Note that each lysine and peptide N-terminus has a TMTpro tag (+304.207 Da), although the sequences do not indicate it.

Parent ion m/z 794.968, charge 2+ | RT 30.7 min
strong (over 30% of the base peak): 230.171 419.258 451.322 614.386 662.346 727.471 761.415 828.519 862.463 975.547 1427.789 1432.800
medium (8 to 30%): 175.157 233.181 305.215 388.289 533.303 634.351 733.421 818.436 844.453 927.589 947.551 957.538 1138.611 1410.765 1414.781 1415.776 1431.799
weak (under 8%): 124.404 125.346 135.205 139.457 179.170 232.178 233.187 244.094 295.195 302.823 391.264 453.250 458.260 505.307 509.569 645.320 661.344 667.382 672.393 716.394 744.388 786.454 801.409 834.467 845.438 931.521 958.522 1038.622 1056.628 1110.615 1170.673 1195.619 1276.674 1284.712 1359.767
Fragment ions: 451.322 y1+ +K, 614.386 y2+ +Y, 727.471 y3+ +L, 828.519 y4+ +T, 927.589 y5+ +V, 1056.628 y6+ +E, 1170.673 y7+ +N, 419.258 b1+ +N, 533.303 b2+ +N, 662.346 b3+ +E, 761.415 b4+ +V, 862.463 b5+ +T, 975.547 b6+ +L, 1138.611 b7+ +Y, 1038.622 y6-H2O+, 645.320 b3-NH3+, 744.388 b4-NH3+, 844.453 b5-H2O+, 845.438 b5-NH3+, 957.538 b6-H2O+, 958.522 b6-NH3+, 391.264 a1+, 505.307 a2+, 634.351 a3+, 733.421 a4+, 834.467 a5+, 947.551 a6+, 1110.615 a7+, 786.454 p-NH3++, 244.094 int(NE), 305.215 cleaved tag
Peptide candidates: {"NNEVTLYK": "99%"}
PTMs: only the fixed ones; Chemical formula: C59[13C]14H119N13[15N]4O21; Monoisotopic mass: 1587.9118 Da; Backbone bonds with an ion: 7 of 7; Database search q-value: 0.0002

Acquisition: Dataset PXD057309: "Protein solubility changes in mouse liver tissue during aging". The sample was obtained from Mus musculus. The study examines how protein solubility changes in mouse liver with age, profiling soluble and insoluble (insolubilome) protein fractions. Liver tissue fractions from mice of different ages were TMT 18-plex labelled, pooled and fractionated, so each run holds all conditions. Liver fractions run on short gels, in-gel trypsin digestion, TMT 18-plex labelling, pooled, basic pH reverse-phase offline fractionation, nano C18 acidic LC-MS/MS (90 min) in data-dependent HCD mode. Conditions of this sample: run type: fraction series; material: liver; fraction: 40. Digestion: trypsin. Data were collected with HCD fragmentation on Orbitrap Exploris 480.